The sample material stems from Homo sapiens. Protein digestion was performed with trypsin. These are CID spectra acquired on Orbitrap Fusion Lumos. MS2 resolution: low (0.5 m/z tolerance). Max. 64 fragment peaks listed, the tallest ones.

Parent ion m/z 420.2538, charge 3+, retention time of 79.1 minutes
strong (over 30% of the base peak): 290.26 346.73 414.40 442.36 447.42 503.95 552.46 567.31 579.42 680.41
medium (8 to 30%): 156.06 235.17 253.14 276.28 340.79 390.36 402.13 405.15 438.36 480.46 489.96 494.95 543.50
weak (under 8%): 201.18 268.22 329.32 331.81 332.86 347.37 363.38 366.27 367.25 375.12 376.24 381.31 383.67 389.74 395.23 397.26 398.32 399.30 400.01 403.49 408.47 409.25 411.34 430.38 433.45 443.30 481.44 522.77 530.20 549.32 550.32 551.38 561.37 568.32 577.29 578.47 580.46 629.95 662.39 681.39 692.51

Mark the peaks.
y1	156.06
y2	253.14
y3	366.27
y5	567.31
y6	680.41
y6^2	340.79
b1	329.32
b2	442.36
b3	579.42
b3^2	290.26
b4	692.51
b4^2	346.73
b5^2	390.36
b6^2	447.42
b7^2	503.95
b8^2	552.46
y2-H2O	235.17
b3-H2O	561.37
b6-H2O^2	438.36
b7-H2O^2	494.95
b8-H2O^2	543.50
a3	551.38
b2 iso1	443.30
y5 iso1	568.32
b3 iso1	580.46
y6 iso1	681.39

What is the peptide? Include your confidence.
(tmt)-VIHLSNLPH
Confidence: very high

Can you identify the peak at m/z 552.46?
The ion observed at m/z 552.46 is b8^2. It represents the first 8 residues (VIHLSNLP), charge 2+.

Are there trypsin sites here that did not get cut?
None.

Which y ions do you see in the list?
y1, y2, y3, y5 and y6.